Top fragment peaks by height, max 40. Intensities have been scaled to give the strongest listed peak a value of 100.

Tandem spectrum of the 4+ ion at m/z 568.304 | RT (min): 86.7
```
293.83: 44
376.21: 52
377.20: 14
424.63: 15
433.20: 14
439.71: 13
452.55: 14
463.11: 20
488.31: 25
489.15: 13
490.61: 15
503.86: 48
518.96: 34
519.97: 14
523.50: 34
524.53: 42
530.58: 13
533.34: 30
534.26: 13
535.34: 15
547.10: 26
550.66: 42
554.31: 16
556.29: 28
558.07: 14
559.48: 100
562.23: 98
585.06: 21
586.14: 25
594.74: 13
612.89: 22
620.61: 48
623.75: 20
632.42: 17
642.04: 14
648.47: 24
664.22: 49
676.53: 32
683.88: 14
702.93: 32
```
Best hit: [TMT6plex]-QSTQVMAASMSAFDPLK[TMT6plex] (confident, 99%)
Modified residues: a TMT 6/10/11-plex tag on the N-terminus and a TMT 6/10/11-plex tag on K17
Formula: C93[13C]8H166N22[15N]2O30S2
Monoisotopic mass: 2269.1852 Da
Bonds covered: 7 of 16
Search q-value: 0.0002
Protein: TFG protein (Tfg, Q9Z1A1)
Location: 157-173
Protein's organism: Mus musculus
Fragment matches: 376.21 = y1, 503.86 = y7++, 293.83 = y3++, 676.53 = b11++, 702.93 = b12-H2O++, 648.47 = y10++, 612.89 = y9++, 683.88 = y11++, 377.20 = y1 iso1

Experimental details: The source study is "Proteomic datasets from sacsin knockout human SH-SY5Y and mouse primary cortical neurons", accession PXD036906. The sample was taken from Mus musculus. The peptides result from digestion with trypsin. Note that fragmentation was by CID. Fragments were measured at unit resolution, so match them within 0.5 m/z.